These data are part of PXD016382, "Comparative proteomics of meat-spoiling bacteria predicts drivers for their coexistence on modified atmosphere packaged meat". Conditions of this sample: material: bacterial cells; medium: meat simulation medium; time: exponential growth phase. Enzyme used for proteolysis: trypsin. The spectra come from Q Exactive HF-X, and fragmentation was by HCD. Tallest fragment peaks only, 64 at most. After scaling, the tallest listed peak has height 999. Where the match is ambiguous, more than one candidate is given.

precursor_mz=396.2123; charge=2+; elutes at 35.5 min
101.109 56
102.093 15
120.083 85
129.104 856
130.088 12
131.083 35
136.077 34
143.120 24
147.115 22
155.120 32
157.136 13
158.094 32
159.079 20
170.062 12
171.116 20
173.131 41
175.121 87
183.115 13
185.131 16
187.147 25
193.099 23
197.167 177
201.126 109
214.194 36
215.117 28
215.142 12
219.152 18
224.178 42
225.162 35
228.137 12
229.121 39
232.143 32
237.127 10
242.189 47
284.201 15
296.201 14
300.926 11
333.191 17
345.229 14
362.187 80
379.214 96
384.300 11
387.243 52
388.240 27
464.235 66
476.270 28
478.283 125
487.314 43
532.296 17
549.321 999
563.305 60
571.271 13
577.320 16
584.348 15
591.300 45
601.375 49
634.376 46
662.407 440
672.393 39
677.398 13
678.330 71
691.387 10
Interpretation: LSDMIGR
Match confidence: 90%
Modified residues: none
Elemental formula: C32H58N10O11S
Error: +11.8 ppm
Intensity explained: 11%
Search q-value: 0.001
Neutral mass: 790.410 Da
Peaks accounted for: 158.094: y1-NH3+, 173.131: a2+, 175.121: y1+, 183.115: b2-H2O+, 201.126: b2+, 215.117: y2-NH3+, 232.143: y2+, 345.229: y3+, 476.270: y4+, 591.300: y5+, 678.330: y6+
Further peaks fit a co-eluting peptide: KIAVFGR/2 at m/z 395.76, with 242.189: b2+, 379.214: y3+, 478.283: y4+, 549.321: y5+, 662.407: y6+